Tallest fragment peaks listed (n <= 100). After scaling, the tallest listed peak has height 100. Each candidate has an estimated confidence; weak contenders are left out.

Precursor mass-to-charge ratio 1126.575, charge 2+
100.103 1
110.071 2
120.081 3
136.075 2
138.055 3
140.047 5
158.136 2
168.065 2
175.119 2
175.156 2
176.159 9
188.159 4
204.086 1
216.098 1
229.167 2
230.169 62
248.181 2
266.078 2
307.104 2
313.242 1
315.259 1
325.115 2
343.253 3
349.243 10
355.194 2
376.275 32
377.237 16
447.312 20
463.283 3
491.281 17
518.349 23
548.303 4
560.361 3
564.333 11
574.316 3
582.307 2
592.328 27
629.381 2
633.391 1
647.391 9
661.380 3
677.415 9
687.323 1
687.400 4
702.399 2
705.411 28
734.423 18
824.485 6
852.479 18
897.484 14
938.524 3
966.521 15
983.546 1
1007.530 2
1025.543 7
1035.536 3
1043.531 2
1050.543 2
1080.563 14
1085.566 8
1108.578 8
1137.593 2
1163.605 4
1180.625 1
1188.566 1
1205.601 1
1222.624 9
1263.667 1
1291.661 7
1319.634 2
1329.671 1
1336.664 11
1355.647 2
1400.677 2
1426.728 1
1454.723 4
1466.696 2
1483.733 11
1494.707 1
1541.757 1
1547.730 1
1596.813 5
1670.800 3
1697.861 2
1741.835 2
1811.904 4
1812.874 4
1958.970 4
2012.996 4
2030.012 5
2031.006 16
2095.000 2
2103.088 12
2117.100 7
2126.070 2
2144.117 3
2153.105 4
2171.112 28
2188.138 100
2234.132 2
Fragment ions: y1 (376.275), y2 (447.312), y3 (518.349), y4 (647.391), y5 (734.423), y6 (897.484), y7 (1025.543), y11 (1547.730), b1 (377.237), b2 (491.281), b3 (592.328), b4 (705.411), b5 (852.479), b6 (966.521), b7 (1080.563), b9 (1355.647), y4-H2O (629.381), y7-H2O (1007.530), y8-CH4SO (1108.578), y9-CH4SO (1222.624), y10-CH4SO (1336.664), y11-CH4SO (1483.733), y12-CH4SO (1596.813), y13-CH4SO (1697.861), y14-CH4SO (1811.904), b3-H2O (574.316), b4-H2O (687.400), b8-CH4SO (1163.605), b9-CH4SO (1291.661), b10-CH4SO (1454.723), b11-CH4SO (1541.757), b12-CH4SO (1670.800), b13-CH4SO (1741.835), b14-CH4SO (1812.874), a1 (349.243), a2 (463.283), a3 (564.333), a4 (677.415), a5 (824.485), a6 (938.524), int. NT (216.098), imm F (120.081), imm Y (136.075), tag ion (230.169)
Peptide candidates:
1. (tmt)-FNTLFNNM(ox)QYSEAAK(tmt) (confident, 99%)
Formula: C95[13C]8H156N22[15N]2O30S | Explained intensity: 61% | Backbone bonds with an ion: 14 of 14 | Protein's organism: Nematostella vectensis | Measured neutral mass: 2251.135 Da

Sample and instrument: The sample analysed here came from Nematostella vectensis. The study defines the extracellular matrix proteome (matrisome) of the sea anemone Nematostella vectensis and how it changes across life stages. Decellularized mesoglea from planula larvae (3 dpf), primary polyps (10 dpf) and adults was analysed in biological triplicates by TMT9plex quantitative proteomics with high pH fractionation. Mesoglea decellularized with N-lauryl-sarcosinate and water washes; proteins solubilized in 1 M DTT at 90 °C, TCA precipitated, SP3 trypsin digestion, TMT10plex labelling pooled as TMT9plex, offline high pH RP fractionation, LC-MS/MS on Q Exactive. The sample: material: decellularized mesoglea (extracellular matrix). Digestion enzyme: trypsin. Mass spectrometer used: Q Exactive.